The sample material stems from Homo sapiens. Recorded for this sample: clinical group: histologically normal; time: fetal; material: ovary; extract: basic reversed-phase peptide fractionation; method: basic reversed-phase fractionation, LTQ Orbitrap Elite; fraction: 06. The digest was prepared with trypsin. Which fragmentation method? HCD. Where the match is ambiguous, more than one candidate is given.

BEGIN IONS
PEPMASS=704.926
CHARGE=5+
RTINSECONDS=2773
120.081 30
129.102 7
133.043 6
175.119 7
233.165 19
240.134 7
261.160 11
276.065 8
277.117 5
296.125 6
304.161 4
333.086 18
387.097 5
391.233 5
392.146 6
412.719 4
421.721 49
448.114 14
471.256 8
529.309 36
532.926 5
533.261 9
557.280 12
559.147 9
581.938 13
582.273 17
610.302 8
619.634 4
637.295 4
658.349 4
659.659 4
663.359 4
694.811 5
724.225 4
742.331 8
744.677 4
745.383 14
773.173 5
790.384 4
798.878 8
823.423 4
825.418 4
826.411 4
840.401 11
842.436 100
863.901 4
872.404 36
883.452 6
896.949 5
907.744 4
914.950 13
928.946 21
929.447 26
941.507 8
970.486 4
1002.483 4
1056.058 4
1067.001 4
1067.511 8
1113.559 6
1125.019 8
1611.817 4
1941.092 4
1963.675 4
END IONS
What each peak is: 175.12 y1 +R | 304.16 y2 +E | 529.31 y4 +PK | 658.35 y5 +E | 745.38 y6 +S | 842.44 y7 +P | 421.72 y7(2+) | 941.51 y8 +V | 471.26 y8(2+) | 1113.56 y10 +GD | 557.28 y10(2+) | 637.30 y11(2+) +C[Carbamidomethyl] | 694.81 y12(2+) +D | 261.16 b2 +FL | 798.88 b13(2+) | 532.93 b13(3+) | 872.40 b14(2+) +M[Oxidation] | 581.94 b14(3+) | 928.95 b15(2+) +I | 619.63 b15(3+) | 1002.48 b16(2+) +F | 1067.00 b17(2+) +E | 412.72 y7-H2O(2+) | 533.26 b9-NH3(2+) | 233.17 a2 | 276.07 internal DC[Carbamidomethyl] | 277.12 internal FE | 333.09 internal DC[Carbamidomethyl]G | 392.15 internal FED | 448.11 internal DC[Carbamidomethyl]GD | 120.08 imm(F) | 133.04 imm(C(cam)) | 582.27 b14(3+) isotope | 929.45 b15(2+) isotope | 1067.51 b17(2+) isotope
Possible sequences: {"FLEKYKDSAQRDDM[Oxidation]IFEDC[Carbamidomethyl]GDVPSEPKER": "99%"}
Elemental formula: C150H230N40O54S2
Cleavages seen: 15 of 28
Neutral mass: 3519.594 Da
Residues the ladder does not order: F1-L2, E3-D13, G20-D21, P26-K27